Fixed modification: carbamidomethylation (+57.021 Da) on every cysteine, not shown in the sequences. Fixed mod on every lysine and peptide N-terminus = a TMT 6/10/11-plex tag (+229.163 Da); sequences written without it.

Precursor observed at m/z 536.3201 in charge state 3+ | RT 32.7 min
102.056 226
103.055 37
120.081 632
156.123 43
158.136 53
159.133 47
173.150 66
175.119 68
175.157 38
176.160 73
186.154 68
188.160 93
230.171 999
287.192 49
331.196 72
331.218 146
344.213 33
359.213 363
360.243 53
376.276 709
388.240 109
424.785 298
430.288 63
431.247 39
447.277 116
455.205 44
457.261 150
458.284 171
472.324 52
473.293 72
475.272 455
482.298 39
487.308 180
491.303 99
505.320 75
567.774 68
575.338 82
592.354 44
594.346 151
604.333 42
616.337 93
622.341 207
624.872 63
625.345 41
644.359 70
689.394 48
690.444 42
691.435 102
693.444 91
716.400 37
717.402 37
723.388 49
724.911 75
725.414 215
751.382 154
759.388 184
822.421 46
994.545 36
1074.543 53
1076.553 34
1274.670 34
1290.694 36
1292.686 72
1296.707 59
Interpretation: EVWDKDK
Assignment confidence: almost certain
Formula: C65[13C]12H122N13[15N]3O20 | Monoisotopic mass: 1605.9335 Da | Mass error: +3.1 ppm | Share of listed intensity explained: 45% | Backbone bonds with an ion: 6 of 6 | Protein match: Nebulin (Neb, A0A571BF58) | Location: 4664-4670 | Taxon: Mus musculus
Peak labels:
immonium E	102.06
intact tag	230.17
a1	331.22
b1	359.21
y1	376.28
y3++	424.79
a2	430.29
b2	458.28
y2-H2O	473.29
y4++	482.30
y2	491.30
y5++	575.34
b6++	616.34
y6++	624.87
b3	644.36
b4	759.39

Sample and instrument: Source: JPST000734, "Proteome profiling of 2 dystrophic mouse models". Derived from Mus musculus. Conditions of this sample: strain: C57BL/6 background; material: tibialis anterior muscle; health: mixed: healthy and Duchenne muscular dystrophy models; time: 16 weeks of age; multiplexed genotypes: wild type, mdx, mdx52 (3 mice each); fraction: IEF fraction 52. The digestion used trypsin. Fragmentation by HCD; spectra measured on Q Exactive.